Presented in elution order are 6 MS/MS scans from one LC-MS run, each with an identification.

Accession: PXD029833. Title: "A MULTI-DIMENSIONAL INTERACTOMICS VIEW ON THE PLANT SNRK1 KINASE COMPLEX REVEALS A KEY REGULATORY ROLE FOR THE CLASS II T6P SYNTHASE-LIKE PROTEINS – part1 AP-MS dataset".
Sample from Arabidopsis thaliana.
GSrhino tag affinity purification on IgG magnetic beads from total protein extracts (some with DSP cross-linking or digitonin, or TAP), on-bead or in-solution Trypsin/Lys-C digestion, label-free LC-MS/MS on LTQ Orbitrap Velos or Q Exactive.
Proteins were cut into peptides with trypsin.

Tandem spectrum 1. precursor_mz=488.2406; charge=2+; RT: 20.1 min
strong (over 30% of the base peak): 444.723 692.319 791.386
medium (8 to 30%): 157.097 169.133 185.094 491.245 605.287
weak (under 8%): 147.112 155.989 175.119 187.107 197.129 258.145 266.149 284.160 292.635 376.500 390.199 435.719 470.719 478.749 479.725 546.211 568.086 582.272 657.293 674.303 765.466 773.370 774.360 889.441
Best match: PSVSTEAER, fairly confident, 95%
PTMs: none
Formula: C39H66N12O17
Precursor mass error: -0.2 ppm
Assignments: 175.119 -> y1, 605.287 -> y5, 692.319 -> y6, 791.386 -> y7, 185.094 -> b2, 284.160 -> b3, 674.303 -> y6-H2O, 773.370 -> y7-H2O, 774.360 -> y7-NH3, 266.149 -> b3-H2O, 157.097 -> a2, 479.725 -> parent-NH3(2+), 187.107 -> internal-SV

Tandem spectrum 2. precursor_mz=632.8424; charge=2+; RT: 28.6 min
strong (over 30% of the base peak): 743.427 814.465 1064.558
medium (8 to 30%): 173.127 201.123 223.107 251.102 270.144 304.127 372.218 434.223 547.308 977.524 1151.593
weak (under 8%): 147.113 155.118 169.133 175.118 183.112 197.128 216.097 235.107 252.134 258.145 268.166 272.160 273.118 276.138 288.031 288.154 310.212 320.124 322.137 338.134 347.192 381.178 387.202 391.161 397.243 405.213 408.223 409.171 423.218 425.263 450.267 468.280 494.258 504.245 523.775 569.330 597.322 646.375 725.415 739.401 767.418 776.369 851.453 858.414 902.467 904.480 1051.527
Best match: LSSYAPVISAEK, confident, 99%
PTMs: none
Formula: C57H93N13O19
Precursor mass error: -0.6 ppm
Assignments: 147.113 -> y1, 347.192 -> y3, 434.223 -> y4, 547.308 -> y5, 646.375 -> y6, 743.427 -> y7, 372.218 -> y7(2+), 814.465 -> y8, 977.524 -> y9, 1064.558 -> y10, 1151.593 -> y11, 201.123 -> b2, 288.154 -> b3, 258.145 -> y2-H2O, 725.415 -> y7-H2O, 523.775 -> y10-H2O(2+), 183.112 -> b2-H2O, 270.144 -> b3-H2O, 504.245 -> b5-H2O, 173.127 -> a2, 169.133 -> internal-PV-CO, 197.128 -> internal-PV, 223.107 -> internal-SY-CO, 235.107 -> internal-YA, 251.102 -> internal-SY, 268.166 -> internal-APV, 272.160 -> internal-ISA, 304.127 -> internal-SYA-H2O, 310.212 -> internal-PVI, 320.124 -> internal-SSY-H2O, 322.137 -> internal-SYA, 338.134 -> internal-SSY, 397.243 -> internal-PVIS, 409.171 -> internal-SSYA, 468.280 -> internal-PVISA, 597.322 -> internal-PVISAE

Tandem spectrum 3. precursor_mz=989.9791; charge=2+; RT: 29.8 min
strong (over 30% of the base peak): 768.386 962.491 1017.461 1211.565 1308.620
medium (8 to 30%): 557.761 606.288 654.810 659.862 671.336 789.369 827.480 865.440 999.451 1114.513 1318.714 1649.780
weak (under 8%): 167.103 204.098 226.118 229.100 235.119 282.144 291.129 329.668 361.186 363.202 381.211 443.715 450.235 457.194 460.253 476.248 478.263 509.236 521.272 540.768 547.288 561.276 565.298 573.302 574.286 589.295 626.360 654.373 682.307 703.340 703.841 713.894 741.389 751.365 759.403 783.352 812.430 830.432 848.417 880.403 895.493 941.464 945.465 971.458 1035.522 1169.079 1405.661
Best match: HPTPQPMPMPPPPPSVSAN, confident, 99%
PTMs: none
Formula: C88H135N23O25S2
Precursor mass error: -0.2 ppm
Assignments: 204.098 -> y2, 291.129 -> y3, 574.286 -> y6, 671.336 -> y7, 768.386 -> y8, 865.440 -> y9, 962.491 -> y10, 235.119 -> b2, 561.276 -> b5, 789.369 -> b7, 1017.461 -> b9, 509.236 -> b9(2+), 1114.513 -> b10, 557.761 -> b10(2+), 1211.565 -> b11, 606.288 -> b11(2+), 1308.620 -> b12, 654.810 -> b12(2+), 1405.661 -> b13, 703.340 -> b13(2+), 751.365 -> y8-NH3, 848.417 -> y9-NH3, 945.465 -> y10-NH3, 999.451 -> b9-H2O, 226.118 -> internal-PQ, 229.100 -> internal-PM, 282.144 -> internal-PPS, 381.211 -> internal-PPSV, 457.194 -> internal-PMPM, 476.248 -> internal-PPPPS, 478.263 -> internal-PPPSV, 521.272 -> internal-PTPQP, 565.298 -> internal-PPPSVS, 573.302 -> internal-PPPPPS, 682.307 -> internal-PQPMPM, 703.841 -> b13(2+)+i

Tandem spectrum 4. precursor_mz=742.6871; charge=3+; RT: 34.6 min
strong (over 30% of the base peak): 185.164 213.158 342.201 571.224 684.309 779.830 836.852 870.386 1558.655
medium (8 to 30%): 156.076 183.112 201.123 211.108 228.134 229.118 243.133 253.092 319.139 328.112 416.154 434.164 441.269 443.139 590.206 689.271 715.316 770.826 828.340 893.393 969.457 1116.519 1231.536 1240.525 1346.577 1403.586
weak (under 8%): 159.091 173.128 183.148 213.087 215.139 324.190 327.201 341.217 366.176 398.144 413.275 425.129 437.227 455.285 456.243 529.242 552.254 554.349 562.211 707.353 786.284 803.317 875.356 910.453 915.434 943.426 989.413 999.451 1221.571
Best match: VIEVINPDDDFVWIHDYH, confident, 99%
PTMs: none
Formula: C104H144N24O31
Precursor mass error: -1.6 ppm
Organism: Arabidopsis thaliana
Assignments: 156.076 -> y1, 319.139 -> y2, 434.164 -> y3, 571.224 -> y4, 684.309 -> y5, 870.386 -> y6, 969.457 -> y7, 1116.519 -> y8, 1346.577 -> y10, 1558.655 -> y12, 779.830 -> y12(2+), 836.852 -> y13(2+), 893.393 -> y14(2+), 213.158 -> b2, 342.201 -> b3, 441.269 -> b4, 554.349 -> b5, 416.154 -> y3-H2O, 770.826 -> y12-H2O(2+), 828.340 -> y13-NH3(2+), 324.190 -> b3-H2O, 185.164 -> a2, 413.275 -> a4, 201.123 -> internal-EV-CO, 211.108 -> internal-EV-H2O, 213.087 -> internal-PD, 215.139 -> internal-IE-CO, 228.134 -> internal-IN, 229.118 -> internal-EV, 243.133 -> internal-IE, 253.092 -> internal-HD, 327.201 -> internal-VIN, 328.112 -> internal-PDD, 366.176 -> internal-IHD, 437.227 -> internal-WIH, 443.139 -> internal-PDDD, 455.285 -> internal-IEVI, 456.243 -> internal-EVIN, 529.242 -> internal-IHDY, 552.254 -> internal-WIHD, 590.206 -> internal-PDDDF, 689.271 -> internal-PDDDFV, 159.091 -> immonium W

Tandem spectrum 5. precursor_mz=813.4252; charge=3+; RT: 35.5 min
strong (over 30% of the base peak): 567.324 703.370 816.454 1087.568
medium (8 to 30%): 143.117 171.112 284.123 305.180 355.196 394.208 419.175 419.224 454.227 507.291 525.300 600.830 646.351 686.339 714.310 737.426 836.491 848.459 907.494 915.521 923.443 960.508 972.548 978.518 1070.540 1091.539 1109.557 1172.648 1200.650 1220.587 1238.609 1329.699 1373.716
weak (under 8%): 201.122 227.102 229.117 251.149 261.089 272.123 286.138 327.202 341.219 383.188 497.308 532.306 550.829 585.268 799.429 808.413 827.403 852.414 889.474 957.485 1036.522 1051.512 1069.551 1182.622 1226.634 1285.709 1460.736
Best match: GLSGPLPADVAMELN(deam)GVLGNLNGTK, confident, 99%
PTMs: deamidation on N15
Formula: C105H176N28O36S
Precursor mass error: +0.6 ppm
Organism: Arabidopsis thaliana
Assignments: 305.180 -> y3, 419.224 -> y4, 532.306 -> y5, 646.351 -> y6, 703.370 -> y7, 816.454 -> y8, 915.521 -> y9, 972.548 -> y10, 1087.568 -> y11, 1200.650 -> y12, 600.830 -> y12(2+), 1329.699 -> y13, 1460.736 -> y14, 957.485 -> y19(2+), 171.112 -> b2, 525.300 -> b6, 808.413 -> b9, 907.494 -> b10, 978.518 -> b11, 1109.557 -> b12, 1238.609 -> b13, 686.339 -> y7-NH3, 799.429 -> y8-NH3, 1069.551 -> y11-H2O, 1070.540 -> y11-NH3, 394.208 -> b5-H2O, 507.291 -> b6-H2O, 889.474 -> b10-H2O, 960.508 -> b11-H2O, 1091.539 -> b12-H2O, 1220.587 -> b13-H2O, 143.117 -> a2, 497.308 -> a6, 201.122 -> internal-LS, 229.117 -> internal-LN(deam), 261.089 -> internal-ME, 272.123 -> internal-N(deam)GV, 284.123 -> internal-PAD, 286.138 -> internal-ADV, 327.202 -> internal-GVLG, 355.196 -> internal-LSGP, 383.188 -> internal-PADV, 454.227 -> internal-PADVA, 585.268 -> internal-PADVAM

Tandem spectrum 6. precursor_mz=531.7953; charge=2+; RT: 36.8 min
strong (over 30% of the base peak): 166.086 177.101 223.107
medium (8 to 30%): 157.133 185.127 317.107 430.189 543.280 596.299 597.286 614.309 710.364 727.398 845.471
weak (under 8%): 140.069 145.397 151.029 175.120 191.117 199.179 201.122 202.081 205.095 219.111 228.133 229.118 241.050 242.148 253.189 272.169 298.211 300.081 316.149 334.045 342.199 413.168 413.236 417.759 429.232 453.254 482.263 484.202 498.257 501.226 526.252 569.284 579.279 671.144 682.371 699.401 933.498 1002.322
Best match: ALLNSDLIGF, confident, 99%
PTMs: none
Formula: C49H79N11O15
Precursor mass error: +0.3 ppm
Assignments: 166.086 -> y1, 223.107 -> y2, 185.127 -> b2, 298.211 -> b3, 614.309 -> b6, 727.398 -> b7, 205.095 -> y2-H2O, 482.263 -> b5-NH3, 596.299 -> b6-H2O, 597.286 -> b6-NH3, 710.364 -> b7-NH3, 157.133 -> a2, 699.401 -> a7, 201.122 -> internal-DL-CO, 202.081 -> internal-NS, 228.133 -> internal-LN, 229.118 -> internal-DL, 316.149 -> internal-SDL, 317.107 -> internal-NSD, 342.199 -> internal-DLI, 429.232 -> internal-SDLI, 430.189 -> internal-LNSD